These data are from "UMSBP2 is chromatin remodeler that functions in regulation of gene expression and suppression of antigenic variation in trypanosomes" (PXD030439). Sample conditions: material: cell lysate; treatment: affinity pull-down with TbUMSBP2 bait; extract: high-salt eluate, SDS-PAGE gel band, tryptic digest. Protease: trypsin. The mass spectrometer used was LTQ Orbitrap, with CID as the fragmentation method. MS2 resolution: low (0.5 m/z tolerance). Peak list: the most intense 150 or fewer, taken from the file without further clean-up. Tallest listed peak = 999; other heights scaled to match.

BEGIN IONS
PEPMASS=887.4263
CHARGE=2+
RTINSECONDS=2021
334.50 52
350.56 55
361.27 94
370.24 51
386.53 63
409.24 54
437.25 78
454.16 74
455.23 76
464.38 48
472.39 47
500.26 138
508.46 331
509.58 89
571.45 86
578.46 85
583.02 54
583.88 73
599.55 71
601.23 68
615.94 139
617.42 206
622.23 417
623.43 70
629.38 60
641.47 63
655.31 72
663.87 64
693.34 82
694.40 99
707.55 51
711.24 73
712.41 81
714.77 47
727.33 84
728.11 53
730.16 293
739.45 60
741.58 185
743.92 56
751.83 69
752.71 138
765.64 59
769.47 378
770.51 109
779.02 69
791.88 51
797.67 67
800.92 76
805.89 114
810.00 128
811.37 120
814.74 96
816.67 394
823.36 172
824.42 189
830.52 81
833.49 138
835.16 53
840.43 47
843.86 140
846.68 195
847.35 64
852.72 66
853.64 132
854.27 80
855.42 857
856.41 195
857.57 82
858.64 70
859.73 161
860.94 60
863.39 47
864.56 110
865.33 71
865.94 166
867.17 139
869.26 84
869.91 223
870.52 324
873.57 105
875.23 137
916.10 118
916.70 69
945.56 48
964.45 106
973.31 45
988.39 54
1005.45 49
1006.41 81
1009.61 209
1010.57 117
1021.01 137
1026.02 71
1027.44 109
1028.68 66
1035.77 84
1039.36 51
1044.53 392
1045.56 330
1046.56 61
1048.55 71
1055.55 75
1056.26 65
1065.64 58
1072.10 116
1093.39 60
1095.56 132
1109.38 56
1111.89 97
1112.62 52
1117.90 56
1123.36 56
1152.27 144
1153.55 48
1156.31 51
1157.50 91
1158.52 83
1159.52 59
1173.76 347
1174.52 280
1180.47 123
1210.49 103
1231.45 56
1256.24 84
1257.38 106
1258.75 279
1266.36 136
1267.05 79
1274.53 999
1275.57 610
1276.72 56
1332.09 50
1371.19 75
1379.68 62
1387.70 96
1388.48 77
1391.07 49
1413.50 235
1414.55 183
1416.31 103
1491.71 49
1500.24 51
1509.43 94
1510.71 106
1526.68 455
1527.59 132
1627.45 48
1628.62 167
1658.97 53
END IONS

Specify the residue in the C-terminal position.
Lysine, K.

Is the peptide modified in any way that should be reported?
Yes. Modification(s): oxidation on M9.

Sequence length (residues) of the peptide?
Residue count: 15.

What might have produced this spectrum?
  AGEEITEQM[Oxidation]FNFITK 99%

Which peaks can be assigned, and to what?
y3 at 361.27 | b5 at 500.26 | y4 at 508.46 | y4 isotope at 509.58 | b6 at 601.23 | y5 at 622.23 | y11 2+ at 694.40 | b7-H2O at 712.41 | b7 at 730.16 | y6 at 769.47 | y6 isotope at 770.51 | y13 2+ at 823.36 | b8-H2O at 840.43 | b9-NH3 at 988.39 | b9 at 1005.45 | y8-NH3 at 1027.44 | y8 at 1044.53 | y8 isotope at 1045.56 | y9 at 1173.76 | b11 at 1266.36 | y10 at 1274.53 | y10 isotope at 1275.57 | y11 at 1387.70 | b12 at 1413.50 | b12 isotope at 1414.55 | b13 at 1526.68 | b13 isotope at 1527.59